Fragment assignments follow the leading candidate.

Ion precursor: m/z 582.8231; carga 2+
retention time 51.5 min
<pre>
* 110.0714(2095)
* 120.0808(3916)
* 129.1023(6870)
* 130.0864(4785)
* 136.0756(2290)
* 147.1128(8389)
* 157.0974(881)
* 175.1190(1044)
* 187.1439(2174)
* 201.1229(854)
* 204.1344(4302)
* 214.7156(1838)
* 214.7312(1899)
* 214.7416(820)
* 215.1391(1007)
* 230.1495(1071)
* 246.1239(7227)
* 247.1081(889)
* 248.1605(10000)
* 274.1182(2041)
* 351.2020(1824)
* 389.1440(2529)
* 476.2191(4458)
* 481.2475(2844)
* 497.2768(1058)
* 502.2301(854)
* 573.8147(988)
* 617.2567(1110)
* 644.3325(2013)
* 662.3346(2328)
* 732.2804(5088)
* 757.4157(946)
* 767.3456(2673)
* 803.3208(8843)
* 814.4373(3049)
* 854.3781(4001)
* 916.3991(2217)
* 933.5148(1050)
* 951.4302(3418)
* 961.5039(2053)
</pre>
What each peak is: y1 +K at 147.1128 | y2 +G at 204.1344 | y3 +F at 351.2020 | b6 at 644.3325 | b7 +I at 757.4157 | b8 +G at 814.4373 | b9 +F at 961.5039 | y1-H2O at 129.1023 | y1-NH3 at 130.0864 | b5-H2O at 497.2768 | a9 at 933.5148 | precursor-H2O 2+ at 573.8147 | imm F at 120.0808
Candidate peptides: {"RASLSEIGFGK": "99%"}
Elemental formula: C51H85N15O16
Theoretical neutral mass: 1163.6299 Da
Precursor error: +1.5 ppm
Share of listed intensity explained: 35%
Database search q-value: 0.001
Protein match: Cyclin-dependent kinase 17 (Cdk17, Q8K0D0)
Organism: Mus musculus
Residues the ladder does not order: R1-E6

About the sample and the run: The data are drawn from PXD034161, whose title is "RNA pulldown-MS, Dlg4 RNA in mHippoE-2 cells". Sample species: Mus musculus. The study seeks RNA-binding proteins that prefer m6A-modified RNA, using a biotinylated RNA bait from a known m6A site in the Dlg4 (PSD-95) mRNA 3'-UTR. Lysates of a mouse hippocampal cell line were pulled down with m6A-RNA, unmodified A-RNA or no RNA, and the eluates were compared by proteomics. The sample: strain: mHippoE-2; material: hippocampal cell line lysate; extract: RNA pulldown, streptavidin-agarose, biotin elution. The proteins underwent trypsin digestion. Instrument of acquisition: Q Exactive HF.